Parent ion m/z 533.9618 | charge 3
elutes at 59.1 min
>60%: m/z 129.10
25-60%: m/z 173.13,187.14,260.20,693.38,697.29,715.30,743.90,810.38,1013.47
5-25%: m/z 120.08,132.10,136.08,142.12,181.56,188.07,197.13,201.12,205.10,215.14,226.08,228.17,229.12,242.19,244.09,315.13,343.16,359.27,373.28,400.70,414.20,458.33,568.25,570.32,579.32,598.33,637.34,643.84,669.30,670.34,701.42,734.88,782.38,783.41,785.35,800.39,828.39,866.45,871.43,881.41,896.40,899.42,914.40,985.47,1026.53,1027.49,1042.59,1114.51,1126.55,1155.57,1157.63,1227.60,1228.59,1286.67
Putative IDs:
1. ITVEDAQNRAEIKL | 99%
Formula: C68H118N20O24
Calculated monoisotopic mass: 1598.8628 Da
Intensity explained: 26%
Backbone bonds with an ion: 9 of 13
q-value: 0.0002
Source protein: KH domain-containing RNA-binding protein QKI (QKI, Q96PU8)
Residues: 155-168
Species: Homo sapiens
Residues the ladder does not order: A6-N8, R9-E11
Matched peaks:
132.10	y1
187.14	y3++
197.13	b2-H2O
215.14	b2
242.19	y2-H2O
260.20	y2
315.13	int(DAQ)
373.28	y3
579.32	y10++
643.84	y11++
693.38	y12++
734.88	b13++
743.90	y13++
871.43	b8
1042.59	y9
1157.63	y10
1227.60	b11
1286.67	y11

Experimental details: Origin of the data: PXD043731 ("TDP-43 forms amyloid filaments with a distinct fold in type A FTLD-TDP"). Sample origin: Homo sapiens. Cleavage enzyme: chymotrypsin. Spectra were recorded on Orbitrap Eclipse using HCD fragmentation.